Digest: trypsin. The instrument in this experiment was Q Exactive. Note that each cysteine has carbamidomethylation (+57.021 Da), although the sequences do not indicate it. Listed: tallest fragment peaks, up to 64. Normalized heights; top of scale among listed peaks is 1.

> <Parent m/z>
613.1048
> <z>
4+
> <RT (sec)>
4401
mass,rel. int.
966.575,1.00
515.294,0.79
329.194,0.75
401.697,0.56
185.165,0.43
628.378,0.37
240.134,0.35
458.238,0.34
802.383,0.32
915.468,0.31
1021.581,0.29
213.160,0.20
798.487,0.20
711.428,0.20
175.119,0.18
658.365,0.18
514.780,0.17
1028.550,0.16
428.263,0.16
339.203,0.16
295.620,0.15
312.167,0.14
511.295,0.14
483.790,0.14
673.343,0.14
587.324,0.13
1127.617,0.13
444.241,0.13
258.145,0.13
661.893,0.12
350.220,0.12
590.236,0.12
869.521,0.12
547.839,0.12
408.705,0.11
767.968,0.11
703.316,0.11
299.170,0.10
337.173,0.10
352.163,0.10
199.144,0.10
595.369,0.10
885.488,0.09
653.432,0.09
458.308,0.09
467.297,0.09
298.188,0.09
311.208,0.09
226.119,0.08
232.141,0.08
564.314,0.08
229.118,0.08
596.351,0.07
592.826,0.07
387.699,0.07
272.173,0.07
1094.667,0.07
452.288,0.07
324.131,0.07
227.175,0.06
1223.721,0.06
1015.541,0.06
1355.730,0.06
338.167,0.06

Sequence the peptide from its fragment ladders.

Precursor neutral mass is 2448.390 Da (m/z 613.1048, charge state 4+).

y series | from C-terminus | start H2O + H+ (19.018):
y1 175.119: +156.101 = R
y2 232.141: +57.022 = G
y3 329.194: +97.053 = P
y4 428.263: +99.069 = V
y5 515.294: +87.031 = S
y6 628.378: +113.084 = L/I
y8 798.487: +170.109 = a gap that may be A + V, or G + L/I (this step gives no order)
y9 869.521: +71.034 = A
y10 966.575: +97.054 = P
y11 1094.667: +128.092 = K
y12 1223.721: +129.054 = E
Whole peptide (MH+) minus the last y ion: 1225.68 = a stretch that the mass alone does not identify

Starting from a proton (1.007), the b series reads from the N-terminus:
b2 213.160: +212.153 = a gap that may be L/I + V (this step gives no order)
b3 350.220: +137.060 = H
b ion 673.343: +323.123 = a gap that may be H + W (this step gives no order)
b ion 802.383: +129.040 = E
b ion 915.468: +113.085 = L/I
b ion 1028.550: +113.082 = L/I
b ion 1127.617: +99.067 = V
b ion 1355.730: +228.113 = a gap that may be D + L/I, or E + V, or M + P (this step gives no order)

Given the precursor mass, the b ion at 1127.617 and the y ion at 1223.721 break bonds that are 99.07 apart: V

Result: [212.153 Da]H[323.123 Da]ELLVVEKPA[170.109 Da]LSVPGR, incomplete where a mass is shown. Any L could be I.

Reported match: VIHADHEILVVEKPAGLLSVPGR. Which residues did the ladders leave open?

VI accounts for the 212.153 gap (calc. 212.152).
ADH accounts for the 323.123 gap (calc. 323.123).
GL accounts for the 170.109 gap (calc. 170.106).
The whole peptide comes to 2448.385 Da, against 2448.390 measured.

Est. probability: 99%
Identified fragments: 175.119 y1 | 185.165 a2 | 199.144 internal VV | 213.160 b2 | 226.119 internal PAG | 227.175 internal IL | 229.118 internal VE | 232.141 y2 | 240.134 internal EK-H2O | 258.145 internal EK | 312.167 y3-NH3 | 324.131 internal HAD | 329.194 y3 | 337.173 b6^2+ | 339.203 internal PAGL | 350.220 b3 | 401.697 b7^2+ | 428.263 y4 | 452.288 internal PAGLL | 458.238 b8^2+ | 483.790 y10^2+ | 514.780 b9^2+ | 515.294 y5 | 547.839 y11^2+ | 564.314 b10^2+ | 628.378 y6 | 661.893 y13^2+ | 673.343 b6 | 711.428 y14^2+ | 767.968 y15^2+ | 798.487 y8 | 802.383 b7 | 869.521 y9 | 915.468 b8 | 966.575 y10 | 1028.550 b9 | 1094.667 y11 | 1127.617 b10 | 1223.721 y12 | 1355.730 b12